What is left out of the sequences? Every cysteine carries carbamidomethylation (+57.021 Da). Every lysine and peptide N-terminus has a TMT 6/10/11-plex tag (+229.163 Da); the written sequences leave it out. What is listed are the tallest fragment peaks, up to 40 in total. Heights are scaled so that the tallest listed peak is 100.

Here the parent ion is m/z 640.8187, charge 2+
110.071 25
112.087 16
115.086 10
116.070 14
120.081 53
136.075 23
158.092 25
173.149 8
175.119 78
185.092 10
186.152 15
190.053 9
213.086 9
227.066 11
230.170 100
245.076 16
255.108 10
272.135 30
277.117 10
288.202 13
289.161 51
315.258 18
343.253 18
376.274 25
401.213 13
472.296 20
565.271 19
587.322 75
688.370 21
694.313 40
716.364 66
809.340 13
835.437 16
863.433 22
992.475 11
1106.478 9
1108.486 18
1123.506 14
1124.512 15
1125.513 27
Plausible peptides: {"LQ(deam)DEFENR": "very high, 99%"}
Molecular formula: C52[13C]4H86N13[15N]O20
Cleavages seen: 7 of 7
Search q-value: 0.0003
Protein match: Eukaryotic translation initiation factor 4 gamma 2 (EIF4G2, P78344)
Location: 171-178
Peak annotations: 175.119 [y_1], 289.161 [y_2], 565.271 [y_4], 694.313 [y_5], 809.340 [y_6], 343.253 [b_1], 472.296 [b_2], 587.322 [b_3], 716.364 [b_4], 863.433 [b_5], 992.475 [b_6], 158.092 [y_1-NH3], 272.135 [y_2-NH3], 315.258 [a_1], 688.370 [a_4], 835.437 [a_5], 245.076 [int(Q(deam)D)], 277.117 [int(EF)], 112.087 [imm R-NH3], 120.081 [imm F], 230.170 [tag ion]

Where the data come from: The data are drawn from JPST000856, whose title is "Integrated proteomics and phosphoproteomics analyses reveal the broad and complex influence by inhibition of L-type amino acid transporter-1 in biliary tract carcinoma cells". Sample organism: Homo sapiens. Experimental condition: strain: HuCCT1; material: biliary tract cancer cells; extract: whole proteome. The sample was digested using trypsin. Mass spectrometer used: Q Exactive.